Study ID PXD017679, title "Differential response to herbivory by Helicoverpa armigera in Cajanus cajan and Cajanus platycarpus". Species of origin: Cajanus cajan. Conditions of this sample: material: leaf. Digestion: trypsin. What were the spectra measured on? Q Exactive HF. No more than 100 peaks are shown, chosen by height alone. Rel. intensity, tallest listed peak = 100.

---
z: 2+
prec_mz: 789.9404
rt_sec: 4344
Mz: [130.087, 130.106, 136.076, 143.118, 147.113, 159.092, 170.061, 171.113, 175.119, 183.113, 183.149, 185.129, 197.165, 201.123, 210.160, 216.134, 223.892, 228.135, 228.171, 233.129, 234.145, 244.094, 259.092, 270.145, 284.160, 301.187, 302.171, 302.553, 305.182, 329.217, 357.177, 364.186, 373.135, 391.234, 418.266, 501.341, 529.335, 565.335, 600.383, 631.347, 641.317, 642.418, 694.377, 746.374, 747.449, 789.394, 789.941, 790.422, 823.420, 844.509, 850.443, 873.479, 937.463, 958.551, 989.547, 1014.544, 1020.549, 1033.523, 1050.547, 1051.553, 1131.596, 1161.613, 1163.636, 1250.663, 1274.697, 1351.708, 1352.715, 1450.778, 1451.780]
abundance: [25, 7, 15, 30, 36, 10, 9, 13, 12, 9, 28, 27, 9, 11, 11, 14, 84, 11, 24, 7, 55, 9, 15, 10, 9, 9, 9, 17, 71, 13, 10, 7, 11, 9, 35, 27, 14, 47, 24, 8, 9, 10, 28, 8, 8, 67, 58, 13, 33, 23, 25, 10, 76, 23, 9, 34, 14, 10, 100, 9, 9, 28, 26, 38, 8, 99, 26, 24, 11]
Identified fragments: 147.113 [y1 +K] | 234.145 [y2 +S] | 305.182 [y3 +A] | 418.266 [y4 +L] | 565.335 [y5 +F] | 694.377 [y6 +E] | 823.420 [y7 +E] | 937.463 [y8 +N] | 1050.547 [y9 +L] | 1163.636 [y10 +I] | 1250.663 [y11 +S] | 1351.708 [y12 +T] | 1450.778 [y13 +V] | 228.171 [b2 +KV] | 329.217 [b3 +T] | 529.335 [b5 +SI] | 642.418 [b6 +L] | 1014.544 [b9 +NEE] | 1161.613 [b10 +F] | 1274.697 [b11 +L] | 130.087 [y1-NH3] | 216.134 [y2-H2O] | 1033.523 [y9-NH3] | 210.160 [b2-H2O] | 501.341 [a5] | 789.941 [prec++] | 183.113 [int VT-H2O] | 185.129 [int LA] | 201.123 [int VT] | 228.135 [int LN] | 244.094 [int NE] | 259.092 [int EE] | 284.160 [int TSI-H2O] | 302.171 [int TSI] | 357.177 [int LNE] | 373.135 [int NEE] | 1051.553 [y9 iso1] | 1352.715 [y12 iso1] | 1451.780 [y13 iso1]
Leading candidate: KVTSILNEEFLASK
P(correct): 99%
Modifications: none; Elemental formula: C71H119N17O23; Monoisotopic mass: 1577.8665 Da; Mass error: -0.1 ppm; Share of listed intensity explained: 68%; Backbone bonds with an ion: 13 of 13; Taxon: Cajanus cajan; Measured neutral mass: 1577.866 Da